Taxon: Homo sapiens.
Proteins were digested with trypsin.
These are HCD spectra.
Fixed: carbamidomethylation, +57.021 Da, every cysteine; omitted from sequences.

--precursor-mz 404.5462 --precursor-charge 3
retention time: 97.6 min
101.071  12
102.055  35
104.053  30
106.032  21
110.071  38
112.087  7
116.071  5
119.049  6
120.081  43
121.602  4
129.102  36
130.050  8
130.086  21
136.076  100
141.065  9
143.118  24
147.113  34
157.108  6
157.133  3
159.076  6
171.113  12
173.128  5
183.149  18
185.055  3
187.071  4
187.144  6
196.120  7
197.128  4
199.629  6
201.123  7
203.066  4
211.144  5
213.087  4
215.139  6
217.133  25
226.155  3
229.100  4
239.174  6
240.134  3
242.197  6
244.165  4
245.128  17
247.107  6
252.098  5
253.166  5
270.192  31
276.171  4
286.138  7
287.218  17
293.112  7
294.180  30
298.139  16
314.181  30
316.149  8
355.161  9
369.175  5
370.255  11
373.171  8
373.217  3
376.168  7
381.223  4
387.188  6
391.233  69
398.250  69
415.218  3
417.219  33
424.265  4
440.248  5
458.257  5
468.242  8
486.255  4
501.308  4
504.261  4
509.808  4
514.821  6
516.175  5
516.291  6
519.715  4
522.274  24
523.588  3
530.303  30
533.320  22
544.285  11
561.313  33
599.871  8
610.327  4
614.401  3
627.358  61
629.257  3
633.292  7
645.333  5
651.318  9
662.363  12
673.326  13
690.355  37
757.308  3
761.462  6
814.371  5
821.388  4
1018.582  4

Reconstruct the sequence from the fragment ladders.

Given a precursor m/z of 404.5462 and a charge of 3+, the neutral mass equals 1210.617 Da.

y-ion series, C-terminus onward, starting at 19.018 (water plus a proton):
y1 147.113: +128.095 = K
y2 294.180: +147.067 = F
y3 391.233: +97.053 = P
y4 522.274: +131.041 = M
y5 651.318: +129.044 = E
y6 814.371: +163.053 = Y
The gap from the last y ion to the whole peptide (MH+) is 397.25, which corresponds to an unresolved gap

The b ladder begins at 1.007 (a proton) and is read from the N-terminus:
b2 270.192: +269.185 = tentatively L/I + R, order unknown
b3 398.250: +128.058 = Q
b4 561.313: +163.063 = Y
b5 690.355: +129.042 = E
b6 821.388: +131.033 = M
Interval from the last b ion to the full peptide (MH+ less H2O): 372.23 = an unresolved gap

These singly charged ions give only part of the sequence: {269.185}QYEMPFK.

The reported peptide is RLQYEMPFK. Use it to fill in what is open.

- RL: calculated 269.185, observed 269.185
The peptide's calculated mass is 1210.617 Da.

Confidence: firm
Peaks accounted for:
136.076 → imm(Y)
391.233 → y3
398.250 → b3
120.081 → imm(F)
690.355 → b5
129.102 → y1-H2O
102.055 → imm(E)
147.113 → y1
561.313 → b4
270.192 → b2
104.053 → imm(M)
294.180 → y2
217.133 → int. PF-CO
522.274 → y4
533.320 → a4
130.086 → y1-NH3
245.128 → int. PF
673.326 → b5-NH3
662.363 → a5
101.071 → imm(Q)
370.255 → a3
544.285 → b4-NH3
651.318 → y5
196.120 → y3(2+)
293.112 → int. YE
112.087 → imm(R-NH3)
376.168 → int. MPF
242.197 → a2
199.629 → b3(2+)
814.371 → y6
253.166 → b2-NH3
504.261 → y4-H2O
381.223 → b3-NH3
276.171 → y2-H2O
821.388 → b6
229.100 → int. MP